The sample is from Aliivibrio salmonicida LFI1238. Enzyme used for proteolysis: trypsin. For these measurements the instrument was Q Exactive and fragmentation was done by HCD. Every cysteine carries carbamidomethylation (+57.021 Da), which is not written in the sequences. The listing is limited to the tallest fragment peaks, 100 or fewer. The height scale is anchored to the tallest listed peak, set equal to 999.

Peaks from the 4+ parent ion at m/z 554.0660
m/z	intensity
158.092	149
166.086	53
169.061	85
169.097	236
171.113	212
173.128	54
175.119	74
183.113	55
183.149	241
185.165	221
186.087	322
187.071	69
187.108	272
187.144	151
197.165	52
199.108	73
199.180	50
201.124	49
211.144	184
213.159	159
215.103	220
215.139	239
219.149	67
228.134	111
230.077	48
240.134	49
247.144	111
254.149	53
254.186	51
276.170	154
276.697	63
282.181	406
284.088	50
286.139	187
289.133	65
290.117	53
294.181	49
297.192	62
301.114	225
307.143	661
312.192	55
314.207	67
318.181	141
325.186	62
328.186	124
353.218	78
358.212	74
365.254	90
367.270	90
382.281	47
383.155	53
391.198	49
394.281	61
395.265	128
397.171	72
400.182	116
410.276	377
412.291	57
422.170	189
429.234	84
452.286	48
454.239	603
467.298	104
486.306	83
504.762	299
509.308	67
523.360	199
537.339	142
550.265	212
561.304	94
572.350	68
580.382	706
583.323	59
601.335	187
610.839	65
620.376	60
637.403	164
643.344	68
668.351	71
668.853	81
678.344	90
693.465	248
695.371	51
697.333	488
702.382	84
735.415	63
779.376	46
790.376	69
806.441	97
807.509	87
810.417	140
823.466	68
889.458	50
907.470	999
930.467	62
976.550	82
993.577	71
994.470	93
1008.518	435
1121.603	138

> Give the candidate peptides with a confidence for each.
AVKPALLNADVITPIFKDCK
Match probability: 99%

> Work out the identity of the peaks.
mz,ion
158.09,internal-NA-CO
169.10,internal-PA
171.11,b2
183.15,internal-PI-CO
185.17,internal-VI-CO
186.09,internal-NA
187.07,internal-AD
187.11,internal-DV-CO
187.14,internal-IT-CO
199.11,internal-TP
211.14,internal-PI
213.16,internal-VI
215.10,internal-DV
215.14,internal-IT
228.13,internal-LN
276.17,internal-FK
282.18,b3-NH3
286.14,internal-ADV
289.13,y2-H2O
290.12,y2-NH3
294.18,internal-ITP-H2O
297.19,internal-KPA
301.11,internal-NAD
307.14,y2
312.19,internal-ITP
314.21,internal-VIT
328.19,internal-DVI
358.21,internal-PIF
391.20,internal-FKD
395.27,internal-PALL
400.18,internal-NADV
410.28,internal-KPAL
422.17,y3
429.23,internal-DVIT
454.24,y7^2+
467.30,b5
486.31,internal-PIFK
504.76,y8^2+
509.31,internal-PALLN
550.27,y4
561.30,y9^2+
580.38,b6
601.34,internal-PIFKD
610.84,y10^2+
668.35,y11^2+
668.85,y11^2+ M+1
693.47,b7
697.33,y5
807.51,b8
810.42,y6
889.46,y7-H2O
907.47,y7
976.55,b10-NH3
993.58,b10
1008.52,y8
1121.60,y9

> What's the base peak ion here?
m/z 907.470 represents y7, namely the last 7 residues (PIFKDCK), charge 1+.

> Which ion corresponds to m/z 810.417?
The peak at m/z 810.417 is assigned to y6, which represents the last 6 residues (IFKDCK), charge 1+.

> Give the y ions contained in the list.
y2, y3, y4, y5, y6, y7, y8, y9, y10 and y11.